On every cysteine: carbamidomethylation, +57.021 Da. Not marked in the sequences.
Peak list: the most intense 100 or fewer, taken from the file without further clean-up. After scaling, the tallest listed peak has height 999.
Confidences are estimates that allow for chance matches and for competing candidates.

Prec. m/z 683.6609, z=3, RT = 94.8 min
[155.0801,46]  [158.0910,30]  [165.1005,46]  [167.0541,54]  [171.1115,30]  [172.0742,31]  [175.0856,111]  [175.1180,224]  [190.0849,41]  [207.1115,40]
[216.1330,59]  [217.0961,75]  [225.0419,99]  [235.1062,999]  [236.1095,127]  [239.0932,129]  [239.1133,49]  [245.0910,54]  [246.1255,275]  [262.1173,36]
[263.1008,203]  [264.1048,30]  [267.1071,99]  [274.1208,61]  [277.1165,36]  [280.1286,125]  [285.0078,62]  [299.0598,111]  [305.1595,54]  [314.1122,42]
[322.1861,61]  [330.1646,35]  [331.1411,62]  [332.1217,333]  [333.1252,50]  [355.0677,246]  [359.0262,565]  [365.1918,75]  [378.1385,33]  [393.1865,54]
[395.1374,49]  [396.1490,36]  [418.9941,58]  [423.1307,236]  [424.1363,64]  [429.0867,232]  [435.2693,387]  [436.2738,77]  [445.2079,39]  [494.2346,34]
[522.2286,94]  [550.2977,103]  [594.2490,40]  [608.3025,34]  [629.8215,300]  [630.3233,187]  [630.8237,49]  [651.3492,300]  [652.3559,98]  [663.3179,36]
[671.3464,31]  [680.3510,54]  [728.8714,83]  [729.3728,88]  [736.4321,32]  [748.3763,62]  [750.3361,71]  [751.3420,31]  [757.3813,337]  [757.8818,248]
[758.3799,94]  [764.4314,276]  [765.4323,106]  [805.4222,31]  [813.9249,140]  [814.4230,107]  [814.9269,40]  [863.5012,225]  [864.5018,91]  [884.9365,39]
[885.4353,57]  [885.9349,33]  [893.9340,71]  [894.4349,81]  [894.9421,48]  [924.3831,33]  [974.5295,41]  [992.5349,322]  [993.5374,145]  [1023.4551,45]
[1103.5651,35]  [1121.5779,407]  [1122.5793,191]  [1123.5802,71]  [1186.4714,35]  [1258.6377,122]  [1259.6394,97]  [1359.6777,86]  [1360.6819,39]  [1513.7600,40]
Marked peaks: 155.0801: internal GP | 158.0910: y1-NH3+ | 171.1115: internal LG | 175.1180: y1+ | 235.1062: a2+ | 236.1095: a2+ iso1 | 239.1133: internal TH | 245.0910: b2-H2O+ | 246.1255: internal CL-CO | 263.1008: b2+ | 264.1048: b2+ iso1 | 267.1071: internal HE | 274.1208: internal CL | 305.1595: y2-NH3+ | 322.1861: y2+ | 330.1646: internal ITD | 331.1411: internal CLG | 378.1385: internal HEE-H2O | 393.1865: internal GPTH | 395.1374: a3+ | 396.1490: internal HEE | 423.1307: b3+ | 424.1363: b3+ iso1 | 435.2693: y3+ | 436.2738: y3+ iso1 | 550.2977: y4+ | 594.2490: internal PTHEE | 629.8215: y10++ | 630.3233: y10++ iso1 | 630.8237: y10++ iso2 | 651.3492: y5+ | 652.3559: y5+ iso1 | 671.3464: y11-H2O++ | 680.3510: y11++ | 728.8714: y12++ | 729.3728: y12++ iso1 | 748.3763: y13-H2O++ | 750.3361: b13++ | 757.3813: y13++ | 757.8818: y13++ iso1 | 758.3799: y13++ iso2 | 764.4314: y6+ | 765.4323: y6+ iso1 | 813.9249: y14++ | 814.4230: y14++ iso1 | 814.9269: y14++ iso2 | 863.5012: y7+ | 864.5018: y7+ iso1 | 884.9365: y15-H2O++ | 885.4353: y15-H2O++ iso1 | 885.9349: y15-H2O++ iso2 | 893.9340: y15++ | 894.4349: y15++ iso1 | 894.9421: y15++ iso2 | 974.5295: y8-H2O+ | 992.5349: y8+ | 993.5374: y8+ iso1 | 1103.5651: y9-H2O+ | 1121.5779: y9+ | 1122.5793: y9+ iso1 | 1123.5802: y9+ iso2 | 1186.4714: b10+ | 1258.6377: y10+ | 1259.6394: y10+ iso1 | 1359.6777: y11+ | 1360.6819: y11+ iso1 | 1513.7600: y13+
Sequence: DFCLGPTHEEVITDLFR [0.99]
Chemical formula: C91H137N23O29S
Bonds covered: 15 of 16
Neutral mass: 2047.961 Da
Order taken from the database: D1-F2

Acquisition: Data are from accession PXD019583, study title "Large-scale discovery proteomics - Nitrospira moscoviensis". Source species: Nitrospira moscoviensis. Conditions of this sample: run type: fraction series; strain: M-1; genome: NZ_CP011801.1; material: cells; medium: NOB mineral salts medium with nitrite; setting: membrane bioreactor, steady state; extract: soluble protein fraction, high pH reversed-phase fractionated; fraction: high pH fraction 6. For digestion, trypsin was used. The data come from Q Exactive.